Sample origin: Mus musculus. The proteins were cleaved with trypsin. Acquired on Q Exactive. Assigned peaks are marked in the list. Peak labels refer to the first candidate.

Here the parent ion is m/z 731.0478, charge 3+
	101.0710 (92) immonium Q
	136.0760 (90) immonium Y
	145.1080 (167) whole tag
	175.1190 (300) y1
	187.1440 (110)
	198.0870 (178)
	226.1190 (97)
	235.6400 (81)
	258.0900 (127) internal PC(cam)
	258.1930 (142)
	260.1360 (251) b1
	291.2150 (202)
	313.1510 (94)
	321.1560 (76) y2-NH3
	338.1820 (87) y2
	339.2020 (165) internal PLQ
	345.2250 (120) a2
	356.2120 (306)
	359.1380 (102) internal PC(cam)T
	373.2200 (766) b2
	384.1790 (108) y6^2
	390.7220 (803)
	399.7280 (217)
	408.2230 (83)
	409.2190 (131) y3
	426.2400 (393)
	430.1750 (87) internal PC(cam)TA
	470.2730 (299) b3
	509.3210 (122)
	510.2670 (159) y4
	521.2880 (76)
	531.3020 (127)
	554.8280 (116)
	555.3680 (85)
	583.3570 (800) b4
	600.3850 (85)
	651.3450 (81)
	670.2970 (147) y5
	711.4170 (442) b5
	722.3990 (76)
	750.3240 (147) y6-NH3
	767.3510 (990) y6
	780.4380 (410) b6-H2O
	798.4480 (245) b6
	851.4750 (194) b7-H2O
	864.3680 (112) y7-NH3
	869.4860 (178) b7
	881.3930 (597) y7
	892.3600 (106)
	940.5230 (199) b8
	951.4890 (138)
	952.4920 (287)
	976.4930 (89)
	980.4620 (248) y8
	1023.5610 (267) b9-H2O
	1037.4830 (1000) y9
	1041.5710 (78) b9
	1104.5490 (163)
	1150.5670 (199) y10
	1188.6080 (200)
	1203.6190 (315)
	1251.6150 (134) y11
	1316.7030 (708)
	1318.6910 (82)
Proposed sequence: (itraq4)-DIPLQSAATLGVNPC(cam)TAYR, probability 0.99
Error: -0.4 ppm
Share of listed intensity explained: 63%
Bonds covered: 18 of 18
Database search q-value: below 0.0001
Precursor neutral mass: 2190.122 Da
Residues whose order the peaks leave open: none